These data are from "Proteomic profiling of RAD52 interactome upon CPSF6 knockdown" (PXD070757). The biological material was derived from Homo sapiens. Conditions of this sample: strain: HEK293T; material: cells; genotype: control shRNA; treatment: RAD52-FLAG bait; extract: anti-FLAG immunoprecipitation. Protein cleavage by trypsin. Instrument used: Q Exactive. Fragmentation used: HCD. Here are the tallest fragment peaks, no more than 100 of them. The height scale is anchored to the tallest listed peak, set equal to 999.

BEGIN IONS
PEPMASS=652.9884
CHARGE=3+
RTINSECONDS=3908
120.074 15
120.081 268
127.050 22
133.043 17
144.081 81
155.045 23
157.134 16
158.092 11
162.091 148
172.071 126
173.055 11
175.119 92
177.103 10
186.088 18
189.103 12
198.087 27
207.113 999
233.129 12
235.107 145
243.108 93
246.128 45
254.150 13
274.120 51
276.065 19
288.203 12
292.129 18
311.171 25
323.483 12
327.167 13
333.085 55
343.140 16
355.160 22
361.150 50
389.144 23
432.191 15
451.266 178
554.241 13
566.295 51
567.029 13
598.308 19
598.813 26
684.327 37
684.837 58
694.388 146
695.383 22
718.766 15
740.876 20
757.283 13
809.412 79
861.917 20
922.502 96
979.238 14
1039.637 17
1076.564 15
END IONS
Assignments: Imm-F at 120.081 | Imm-C(cam) at 133.043 | y1-NH3 at 158.092 | int(GN) at 172.071 | int(GN[Deamidated]) at 173.055 | y1 at 175.119 | int(NA) at 186.088 | a2 at 207.113 | b2 at 235.107 | int(GNA) at 243.108 | b3-H2O at 274.120 | int(N[Deamidated]C[Carbamidomethyl]) at 276.065 | y2 at 288.203 | b3 at 292.129 | int(GN[Deamidated]C[Carbamidomethyl]) at 333.085 | b4-NH3 at 389.144 | y3 at 451.266 | y4 at 566.295 | y9++ at 598.308 | y9++ iso1 at 598.813 | y11++ at 684.327 | y5 at 694.388 | y12++ at 740.876 | y6 at 809.412 | y15++ at 861.917 | y7 at 922.502
Candidate: SFGNALGN[Deamidated]C[Carbamidomethyl]ILDKDYLR (95%)
Mods: deamidation on N8 and carbamidomethylation on C9
Molecular formula: C85H133N23O28S
Intensity explained: 78%
Protein: DNA repair protein RAD52 homolog (RAD52, P43351)
Taxon: Homo sapiens
Measured neutral mass: 1955.943 Da